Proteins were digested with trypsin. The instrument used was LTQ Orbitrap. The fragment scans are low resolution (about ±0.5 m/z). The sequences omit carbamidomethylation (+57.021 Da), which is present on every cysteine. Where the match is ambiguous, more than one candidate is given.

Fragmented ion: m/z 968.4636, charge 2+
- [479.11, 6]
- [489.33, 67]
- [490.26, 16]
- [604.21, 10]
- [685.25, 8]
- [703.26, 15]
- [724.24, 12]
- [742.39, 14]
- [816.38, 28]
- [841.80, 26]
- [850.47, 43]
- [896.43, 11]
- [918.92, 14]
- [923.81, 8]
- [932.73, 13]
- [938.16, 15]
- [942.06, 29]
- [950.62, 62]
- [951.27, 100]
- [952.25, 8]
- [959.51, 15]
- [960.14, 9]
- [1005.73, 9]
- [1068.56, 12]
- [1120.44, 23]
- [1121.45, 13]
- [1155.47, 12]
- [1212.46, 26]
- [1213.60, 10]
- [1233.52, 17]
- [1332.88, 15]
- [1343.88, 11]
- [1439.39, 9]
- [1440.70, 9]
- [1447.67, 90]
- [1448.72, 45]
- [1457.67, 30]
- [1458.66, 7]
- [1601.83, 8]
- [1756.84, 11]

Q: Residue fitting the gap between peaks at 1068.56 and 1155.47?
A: A residue mass of 87.03, that of serine (S), matches the observed gap of 86.91.

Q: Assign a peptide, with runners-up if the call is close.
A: {"VHLENMGSHDIVDGNHR(+6.02)": "very high"}

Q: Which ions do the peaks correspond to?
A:
* 479.11 = b4
* 489.33 = y4
* 490.26 = y4 isotope
* 604.21 = y5
* 685.25 = y6-H2O
* 703.26 = y6
* 724.24 = b6
* 816.38 = y7
* 850.47 = y15++
* 918.92 = y16++
* 959.51 = precursor-H2O++
* 1068.56 = y9
* 1120.44 = b10
* 1121.45 = b10 isotope
* 1155.47 = y10
* 1212.46 = y11
* 1213.60 = y11 isotope
* 1233.52 = b11
* 1440.70 = y13-NH3
* 1447.67 = b13
* 1448.72 = b13 isotope
* 1457.67 = y13
* 1458.66 = y13 isotope
* 1601.83 = b15-NH3

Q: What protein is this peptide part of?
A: Spectrin beta chain, erythrocytic (Sptb, P15508), residues 128 to 144; number of other genes with the same peptide: 2.

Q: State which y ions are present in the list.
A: y4, y5, y6, y7, y9, y10, y11, y13, y15 and y16.

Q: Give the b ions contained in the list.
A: b4, b6, b10, b11 and b13.